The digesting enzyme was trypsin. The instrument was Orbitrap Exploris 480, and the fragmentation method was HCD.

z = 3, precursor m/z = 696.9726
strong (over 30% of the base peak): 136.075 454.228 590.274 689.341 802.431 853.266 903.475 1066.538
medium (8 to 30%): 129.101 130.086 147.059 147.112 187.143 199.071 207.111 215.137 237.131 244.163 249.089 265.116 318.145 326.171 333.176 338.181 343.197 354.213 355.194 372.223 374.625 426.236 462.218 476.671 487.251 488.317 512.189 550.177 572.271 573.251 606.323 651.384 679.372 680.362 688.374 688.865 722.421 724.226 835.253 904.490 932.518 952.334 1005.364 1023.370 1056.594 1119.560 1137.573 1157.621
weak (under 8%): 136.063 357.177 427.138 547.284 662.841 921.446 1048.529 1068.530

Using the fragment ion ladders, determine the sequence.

Precursor (3+) at m/z 696.9726: neutral mass 2087.896 Da.

With water plus a proton (19.018) as the starting point, the y ladder from the C-terminus reads:
y1 147.112: +128.094 = K
y? 333.176: +186.064 = a gap (could be W, or A + D, or E + G, in either order)
y? 462.218: +129.042 = E
y? 590.274: +128.056 = Q
y? 689.341: +99.067 = V
y? 802.431: +113.090 = L/I
y? 903.475: +101.044 = T
y? 1066.538: +163.063 = Y
y? 1137.573: +71.035 = A
Between the last y ion and the whole peptide (MH+): 951.33 = an unread stretch

The b ladder begins at 1.007 (a proton) and is read from the N-terminus:
b2 249.089: +248.082 = a gap (could be M(+15.99) + T, in either order)
b? 550.177: +301.088 = a gap (could be D + W, in either order)
b? 724.226: +174.049 = a mass that would fit S + S
b? 853.266: +129.040 = E
b? 952.334: +99.068 = V
b? 1023.370: +71.036 = A

Together the steps give (248.082 Da)(301.088 Da)(174.049 Da)EVAYTLVQE(186.064 Da)K, with each open stretch written as its mass. L = Leu or Ile.

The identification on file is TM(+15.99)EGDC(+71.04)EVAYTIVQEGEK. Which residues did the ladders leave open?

The gap of 248.082 is TM(+15.99), calculated 248.083.
The gap of 301.088 is EGD, calculated 301.091.
The gap of 174.049 is C(+71.04), calculated 174.046.
The gap of 186.064 is GE, calculated 186.064.
Total: 2087.903 Da calculated, 2087.896 Da from the precursor.

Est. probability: 90%
Peaks accounted for:
mz,ion
129.101,y1-H2O
130.086,y1-NH3
136.075,imm. Y
147.112,y1
187.143,int(TI-CO)
215.137,int(TI)
249.089,b2
265.116,int(YT)
333.176,y3
357.177,int(VQE)
462.218,y4
550.177,b5
572.271,y5-H2O
573.251,y5-NH3
590.274,y5
689.341,y6
724.226,b6
802.431,y7
835.253,b7-H2O
853.266,b7
903.475,y8
952.334,b8
1005.364,b9-H2O
1023.370,b9
1048.529,y9-H2O
1066.538,y9
1119.560,y10-H2O
1137.573,y10